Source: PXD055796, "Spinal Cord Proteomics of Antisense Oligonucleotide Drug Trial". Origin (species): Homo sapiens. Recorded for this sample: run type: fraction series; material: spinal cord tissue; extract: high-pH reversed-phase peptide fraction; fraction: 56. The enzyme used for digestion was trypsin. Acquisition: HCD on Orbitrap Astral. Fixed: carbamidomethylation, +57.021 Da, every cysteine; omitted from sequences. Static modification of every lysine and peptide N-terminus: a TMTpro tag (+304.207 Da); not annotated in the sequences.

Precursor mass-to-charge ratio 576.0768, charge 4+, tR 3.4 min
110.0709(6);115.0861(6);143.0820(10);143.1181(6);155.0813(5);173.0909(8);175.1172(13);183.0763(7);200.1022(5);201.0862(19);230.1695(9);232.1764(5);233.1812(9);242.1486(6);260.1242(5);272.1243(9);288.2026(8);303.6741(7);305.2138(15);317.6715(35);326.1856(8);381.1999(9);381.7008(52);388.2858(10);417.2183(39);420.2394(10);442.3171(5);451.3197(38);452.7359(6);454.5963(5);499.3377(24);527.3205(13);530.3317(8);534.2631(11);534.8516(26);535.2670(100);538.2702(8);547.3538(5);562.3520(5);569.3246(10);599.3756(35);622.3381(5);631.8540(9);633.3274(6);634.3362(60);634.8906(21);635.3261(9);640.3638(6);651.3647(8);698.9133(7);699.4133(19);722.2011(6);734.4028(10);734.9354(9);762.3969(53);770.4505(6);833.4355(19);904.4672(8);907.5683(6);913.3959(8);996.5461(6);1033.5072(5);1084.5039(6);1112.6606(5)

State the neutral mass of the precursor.
The value is 2300.278 Da, the product of (m/z − 1.00728) and 4.

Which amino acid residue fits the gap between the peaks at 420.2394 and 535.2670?
Measured gap 115.0276 versus residue mass 115.0269: a match to aspartate (D).

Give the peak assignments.
451.3197  y1 +K
442.3171  y2++ +K
499.3377  y3++ +N
534.8516  y4++ +A
599.3756  y5++ +E
634.8906  y6++ +A
699.4133  y7++ +E
734.9354  y8++ +A
770.4505  y9++ +A
420.2394  b1 +D
535.2670  b2 +D
634.3362  b3 +V
762.3969  b4 +Q
833.4355  b5 +A
904.4672  b6 +A
1033.5072  b7 +E
734.4028  a4
115.0861  int. AA-CO
143.0820  int. AA
173.0909  int. AE-CO
183.0763  int. AE-H2O
200.1022  int. QA
201.0862  int. AE
272.1243  int. AAE
547.3538  int. NK
305.2138  cleaved tag

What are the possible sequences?
DDVQAAEAEANKK
ID confidence: high, 99%
Could also be: none

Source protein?
Neuromodulin (GAP43, P17677), residues 57 to 69.

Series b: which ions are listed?
b1, b2, b3, b4, b5, b6 and b7.